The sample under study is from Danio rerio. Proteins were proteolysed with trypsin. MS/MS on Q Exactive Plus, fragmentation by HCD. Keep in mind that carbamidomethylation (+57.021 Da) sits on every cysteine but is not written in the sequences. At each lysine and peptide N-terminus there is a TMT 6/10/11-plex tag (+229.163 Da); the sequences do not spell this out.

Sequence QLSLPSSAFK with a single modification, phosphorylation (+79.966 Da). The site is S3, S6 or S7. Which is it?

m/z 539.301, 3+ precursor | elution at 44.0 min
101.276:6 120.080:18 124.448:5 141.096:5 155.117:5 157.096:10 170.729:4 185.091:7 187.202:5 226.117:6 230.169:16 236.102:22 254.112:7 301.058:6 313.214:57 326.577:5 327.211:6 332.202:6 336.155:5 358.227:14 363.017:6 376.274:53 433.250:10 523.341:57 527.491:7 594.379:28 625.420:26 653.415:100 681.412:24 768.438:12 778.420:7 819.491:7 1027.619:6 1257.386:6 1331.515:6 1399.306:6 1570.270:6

Compatible with y6++ at 433.250 and y5 at 768.438: S3. Not compatible: S6. The modification must be on S3, not on S7, to fit y6++ at 433.250, y4 at 681.412 and y5 at 768.438. Site = S3; peptide = QLS[Phospho]LPSSAFK.

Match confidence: 0.99
Fragment matches:
| m/z | ion |
|---|---|
| 376.274 | y1 |
| 523.341 | y2 |
| 594.379 | y3 |
| 681.412 | y4 |
| 768.438 | y5 |
| 433.250 | y6++ |
| 358.227 | b1 |
| 332.202 | y4-H2O++ |
| 653.415 | b4-H3PO4 |
| 157.096 | PS-CO internal |
| 185.091 | PS internal |
| 120.080 | F immonium |
| 230.169 | intact tag |